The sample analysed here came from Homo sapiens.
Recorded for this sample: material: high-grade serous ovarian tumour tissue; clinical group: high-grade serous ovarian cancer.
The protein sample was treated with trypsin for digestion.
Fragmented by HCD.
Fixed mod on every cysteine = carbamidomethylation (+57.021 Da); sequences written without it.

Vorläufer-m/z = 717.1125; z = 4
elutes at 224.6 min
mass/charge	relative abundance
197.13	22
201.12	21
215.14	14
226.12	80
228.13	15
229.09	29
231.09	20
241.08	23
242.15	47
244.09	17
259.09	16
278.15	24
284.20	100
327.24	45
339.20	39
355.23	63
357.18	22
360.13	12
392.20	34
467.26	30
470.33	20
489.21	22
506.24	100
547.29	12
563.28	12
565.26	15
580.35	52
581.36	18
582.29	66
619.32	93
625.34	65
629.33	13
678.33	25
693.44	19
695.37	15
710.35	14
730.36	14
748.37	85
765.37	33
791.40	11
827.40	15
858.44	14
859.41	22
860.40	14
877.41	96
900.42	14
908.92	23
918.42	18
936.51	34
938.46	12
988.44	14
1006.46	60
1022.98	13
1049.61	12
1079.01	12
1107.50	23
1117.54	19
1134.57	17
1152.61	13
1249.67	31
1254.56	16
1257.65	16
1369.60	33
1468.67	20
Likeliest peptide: LGLAPQIQDLYGKVDFTEEEINNMK (near certain)
Mods: none | Formula: C127H201N31O42S | Mass error: -2.0 ppm | Explained intensity: 72% | Protein's organism: Homo sapiens
Fragment assignments:
mz,ion
278.15,y2 +MK
392.20,y3 +N
506.24,y4 +N
619.32,y5 +I
748.37,y6 +E
877.41,y7 +E
1107.50,y9 +TE
1254.56,y10 +F
1369.60,y11 +D
1468.67,y12 +V
827.40,y14++ +GK
908.92,y15++ +Y
1022.98,y17++ +DL
284.20,b3 +LGL
355.23,b4 +A
580.35,b6 +PQ
693.44,b7 +I
936.51,b9 +QD
1049.61,b10 +L
489.21,y4-NH3
730.36,y6-H2O
859.41,y7-H2O
988.44,y8-H2O
900.42,y15-NH3++
327.24,a4
226.12,internal PQ
228.13,internal IN
229.09,internal NN
241.08,internal EE-H2O
242.15,internal QI
244.09,internal QD
259.09,internal EE
339.20,internal PQI
357.18,internal IQD
360.13,internal NNM
467.26,internal PQIQ
582.29,internal PQIQD
695.37,internal PQIQDL